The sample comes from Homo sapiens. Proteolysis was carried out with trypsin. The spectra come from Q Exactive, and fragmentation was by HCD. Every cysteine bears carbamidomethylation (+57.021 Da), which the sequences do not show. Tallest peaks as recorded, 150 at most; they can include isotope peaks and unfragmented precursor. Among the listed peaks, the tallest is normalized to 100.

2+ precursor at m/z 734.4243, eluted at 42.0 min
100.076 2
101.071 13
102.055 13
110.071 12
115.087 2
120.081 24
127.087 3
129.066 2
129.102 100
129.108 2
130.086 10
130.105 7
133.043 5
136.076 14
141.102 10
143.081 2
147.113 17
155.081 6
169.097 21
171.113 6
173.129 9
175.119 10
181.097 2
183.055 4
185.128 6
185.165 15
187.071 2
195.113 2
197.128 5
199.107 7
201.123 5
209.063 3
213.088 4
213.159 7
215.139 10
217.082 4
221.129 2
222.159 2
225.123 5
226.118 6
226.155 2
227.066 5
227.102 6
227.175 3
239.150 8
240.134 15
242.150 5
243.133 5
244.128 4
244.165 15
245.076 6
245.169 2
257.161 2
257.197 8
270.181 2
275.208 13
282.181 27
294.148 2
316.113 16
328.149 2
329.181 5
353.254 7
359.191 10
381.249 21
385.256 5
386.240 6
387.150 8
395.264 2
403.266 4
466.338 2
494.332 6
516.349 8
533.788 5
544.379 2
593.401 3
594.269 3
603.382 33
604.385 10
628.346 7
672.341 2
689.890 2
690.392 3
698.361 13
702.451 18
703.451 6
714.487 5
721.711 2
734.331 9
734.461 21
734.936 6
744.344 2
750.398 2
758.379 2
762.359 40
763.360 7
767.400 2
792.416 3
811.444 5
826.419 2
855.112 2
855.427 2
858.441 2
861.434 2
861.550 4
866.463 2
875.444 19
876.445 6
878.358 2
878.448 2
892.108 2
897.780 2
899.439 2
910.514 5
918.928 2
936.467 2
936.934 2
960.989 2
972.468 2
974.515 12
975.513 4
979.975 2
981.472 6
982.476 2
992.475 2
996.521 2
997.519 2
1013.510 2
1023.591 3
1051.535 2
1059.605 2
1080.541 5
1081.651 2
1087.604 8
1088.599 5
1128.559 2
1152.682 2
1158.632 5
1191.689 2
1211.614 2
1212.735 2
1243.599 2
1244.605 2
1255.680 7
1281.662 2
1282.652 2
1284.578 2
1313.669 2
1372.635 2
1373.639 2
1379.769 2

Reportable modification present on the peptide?
Affirmative: oxidation on M12.

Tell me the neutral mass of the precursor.
1466.834 Da, calculated as (m/z − 1.00728) × 2.

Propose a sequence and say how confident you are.
VLPALVIPAHYM[Oxidation]K
Certainty: 0.99
Next best: none

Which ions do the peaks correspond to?
- 129.102: y1-H2O
- 762.359: y6
- 282.181: int LPA
- 381.249: b4
- 875.444: y7
- 147.113: y1
- 185.165: a2
- 136.076: imm. Y
- 698.361: y6-CH4SO
- 974.515: y8
- 110.071: imm. H
- 130.086: y1-NH3
- 1087.604: y9
- 628.346: y11²⁺
- 353.254: a4
- 130.105: y1-H2O M+1
- 763.360: y6 M+1
- 213.159: b2
- 1255.680: y11
- 876.445: y7 M+1
- 494.332: b5
- 811.444: y7-CH4SO
- 910.514: y8-CH4SO
- 1158.632: y10
- 1088.599: y9 M+1
- 975.513: y8 M+1
- 594.269: y4
- 593.401: b6
- 1023.591: y9-CH4SO
- 466.338: a5
- 294.148: y2
- 1191.689: y11-CH4SO
- 395.264: int LPAL

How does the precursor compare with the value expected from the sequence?
Compared with the calculated m/z (734.4232), the error amounts to +1.4 ppm.

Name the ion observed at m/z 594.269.
The annotation at m/z 594.269 is y4, which stands for the last 4 residues (HYMK), charge 1+.

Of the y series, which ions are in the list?
y1, y2, y4, y6, y7, y8, y9, y10 and y11.

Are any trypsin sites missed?
Zero missed sites.